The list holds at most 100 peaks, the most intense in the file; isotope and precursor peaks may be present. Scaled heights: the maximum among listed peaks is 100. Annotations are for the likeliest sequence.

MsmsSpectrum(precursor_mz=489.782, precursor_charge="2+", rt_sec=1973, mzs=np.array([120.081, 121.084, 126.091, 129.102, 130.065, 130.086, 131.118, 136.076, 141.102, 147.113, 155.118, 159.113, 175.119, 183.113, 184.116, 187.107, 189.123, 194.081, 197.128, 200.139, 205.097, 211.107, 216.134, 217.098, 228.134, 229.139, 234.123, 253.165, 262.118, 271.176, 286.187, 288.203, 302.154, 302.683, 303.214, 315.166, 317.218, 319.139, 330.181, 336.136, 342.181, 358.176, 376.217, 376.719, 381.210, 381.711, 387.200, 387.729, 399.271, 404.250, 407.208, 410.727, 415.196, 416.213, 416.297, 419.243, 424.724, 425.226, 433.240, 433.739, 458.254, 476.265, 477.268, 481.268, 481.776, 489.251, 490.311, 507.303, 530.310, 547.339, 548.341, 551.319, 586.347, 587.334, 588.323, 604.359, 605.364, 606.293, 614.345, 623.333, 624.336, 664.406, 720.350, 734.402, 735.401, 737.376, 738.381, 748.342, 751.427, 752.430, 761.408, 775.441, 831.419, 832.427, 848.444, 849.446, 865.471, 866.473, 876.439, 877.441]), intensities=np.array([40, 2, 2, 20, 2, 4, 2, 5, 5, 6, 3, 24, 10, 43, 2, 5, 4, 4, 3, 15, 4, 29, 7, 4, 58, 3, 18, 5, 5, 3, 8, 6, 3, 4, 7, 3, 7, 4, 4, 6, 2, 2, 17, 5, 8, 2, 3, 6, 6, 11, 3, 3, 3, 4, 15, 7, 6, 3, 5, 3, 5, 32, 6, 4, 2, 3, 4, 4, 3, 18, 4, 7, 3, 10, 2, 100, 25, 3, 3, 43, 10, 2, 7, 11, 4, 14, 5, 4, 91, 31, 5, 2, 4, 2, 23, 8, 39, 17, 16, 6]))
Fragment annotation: Imm-F = 120.08 | Imm-F+i = 121.08 | y1-18 = 129.10 | y1-17 = 130.09 | y1 = 147.11 | a2 = 200.14 | internal FG = 205.10 | b2-17 = 211.11 | b2 = 228.13 | b2+i = 229.14 | internal NF-28 = 234.12 | internal NF = 262.12 | y2-17 = 286.19 | internal GML = 302.15 | y5^2 = 302.68 | y2 = 303.21 | internal NFG = 319.14 | internal FGM = 336.14 | b3-17 = 358.18 | y6^2 = 376.22 | y6^2+i = 376.72 | y3-17 = 399.27 | b4-17 = 415.20 | y3 = 416.30 | y7-17^2 = 424.72 | y7-17^2+i = 425.23 | y7^2 = 433.24 | y7^2+i = 433.74 | internal GMLR = 458.25 | precursor-17^2 = 481.27 | y4-17 = 530.31 | y4 = 547.34 | y4+i = 548.34 | y5-17 = 587.33 | y5 = 604.36 | y5+i = 605.36 | y6-17 = 734.40 | y6-17+i = 735.40 | y6 = 751.43 | y6+i = 752.43 | y7-17 = 848.44 | y7-17+i = 849.45 | y7 = 865.47 | y7+i = 866.47
Candidate sequences:
* LNFGMLRK, very high, 99%
Modifications: none
Chemical formula: C44H75N13O10S
Calculated monoisotopic mass: 977.5481 Da
Explained intensity: 64%
Backbone bonds with an ion: 7 of 7
Observed mass: 977.549 Da
Stretches of unproven order: none

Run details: Recorded for this sample: run type: standard. Fragmentation = HCD. Sample: chemically synthesised peptides.